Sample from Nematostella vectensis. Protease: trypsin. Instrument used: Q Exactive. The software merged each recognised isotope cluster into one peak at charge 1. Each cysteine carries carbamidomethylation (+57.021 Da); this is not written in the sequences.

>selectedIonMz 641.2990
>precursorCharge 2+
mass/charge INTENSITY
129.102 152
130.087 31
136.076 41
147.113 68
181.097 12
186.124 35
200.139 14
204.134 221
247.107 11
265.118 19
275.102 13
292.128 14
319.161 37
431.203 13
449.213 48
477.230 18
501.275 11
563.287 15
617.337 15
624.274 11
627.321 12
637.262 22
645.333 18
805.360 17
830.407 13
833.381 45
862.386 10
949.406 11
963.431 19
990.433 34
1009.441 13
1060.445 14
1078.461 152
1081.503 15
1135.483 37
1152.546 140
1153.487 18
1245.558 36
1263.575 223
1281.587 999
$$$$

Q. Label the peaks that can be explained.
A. [(147.11, "y1 +K"), (204.13, "y2 +G"), (319.16, "y3 +D"), (477.23, "y5 +GT"), (637.26, "y6 +C"), (833.38, "y8 +PV"), (1152.55, "y10 +YR"), (449.21, "b3 +EYR"), (645.33, "b5 +PV"), (805.36, "b6 +C"), (862.39, "b7 +G"), (963.43, "b8 +T"), (1078.46, "b9 +D"), (1135.48, "b10 +G"), (129.10, "y1-H2O"), (130.09, "y1-NH3"), (186.12, "y2-H2O"), (275.10, "b2-H2O"), (431.20, "b3-H2O"), (627.32, "b5-H2O"), (1060.45, "b9-H2O"), (265.12, "a2"), (617.34, "a5"), (1281.59, "precursor"), (136.08, "Imm-Y")]

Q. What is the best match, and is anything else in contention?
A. EYRPVCGTDGK (confidence 99%)

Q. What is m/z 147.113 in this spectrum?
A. m/z 147.113 = y1; the last residue (K), charge 1+.

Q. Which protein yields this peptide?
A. Kazal-like domain-containing protein (NEMVEDRAFT_v1g113651, A7SCV8), residues 173 to 183.